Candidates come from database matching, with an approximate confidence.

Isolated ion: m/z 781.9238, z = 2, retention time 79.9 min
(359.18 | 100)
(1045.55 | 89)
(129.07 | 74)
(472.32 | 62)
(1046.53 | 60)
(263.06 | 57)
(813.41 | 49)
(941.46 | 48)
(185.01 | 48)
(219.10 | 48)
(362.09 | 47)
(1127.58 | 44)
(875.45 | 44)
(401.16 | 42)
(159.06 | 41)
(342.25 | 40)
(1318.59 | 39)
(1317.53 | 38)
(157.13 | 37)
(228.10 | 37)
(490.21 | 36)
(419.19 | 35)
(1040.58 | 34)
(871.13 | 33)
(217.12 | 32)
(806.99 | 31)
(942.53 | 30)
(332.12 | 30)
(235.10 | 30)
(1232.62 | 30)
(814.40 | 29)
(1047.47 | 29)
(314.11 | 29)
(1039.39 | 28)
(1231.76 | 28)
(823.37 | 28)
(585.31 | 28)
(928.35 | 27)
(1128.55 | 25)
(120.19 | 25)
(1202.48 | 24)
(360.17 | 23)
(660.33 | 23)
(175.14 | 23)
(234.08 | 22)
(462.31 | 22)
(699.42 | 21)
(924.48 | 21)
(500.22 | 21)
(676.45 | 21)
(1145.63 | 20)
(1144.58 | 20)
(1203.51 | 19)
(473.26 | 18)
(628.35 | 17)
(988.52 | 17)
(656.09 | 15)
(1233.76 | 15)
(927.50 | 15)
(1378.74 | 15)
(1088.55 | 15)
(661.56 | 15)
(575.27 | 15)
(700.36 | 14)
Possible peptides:
- SPFSVGIAQTLDLSK (confidence 0.99)
Mods: none; Elemental formula: C70H115N17O23; Monoisotopic mass: 1561.8352 Da; Precursor mass error: -1.4 ppm; Matched intensity: 36%; Measured neutral mass: 1561.833 Da
Ion assignments:
- y10+, 1045.55
- y1-H2O+, 129.07
- y10+ 13C, 1046.53
- b2+, 185.01
- y8+, 875.45
- b4-H2O+, 401.16
- a2+, 157.13
- a5+, 490.21
- b4+, 419.19
- b3+, 332.12
- b3-H2O+, 314.11
- y12+, 1231.76
- F immonium, 120.19
- a7+, 660.33
- y2+, 234.08
- y4+, 462.31
- b5-H2O+, 500.22
- y6+, 676.45
- y11+, 1144.58
- y9+ or b10+, 988.52
- y13+, 1378.74
- b6+ or y5+, 575.27

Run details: Sample species: Xenopus laevis. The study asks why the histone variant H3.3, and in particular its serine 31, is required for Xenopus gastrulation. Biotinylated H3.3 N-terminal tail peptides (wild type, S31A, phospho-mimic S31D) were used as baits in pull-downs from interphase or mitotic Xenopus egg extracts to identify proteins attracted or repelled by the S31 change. Recorded for this sample: material: egg extract; extract: biotinylated H3.3 N-terminal tail peptide pull-down, streptavidin beads. The peptides come from proteins digested with trypsin. Recorded with HCD fragmentation (instrument: Orbitrap Fusion). Fragment masses are of low resolution, good to about 0.5 m/z.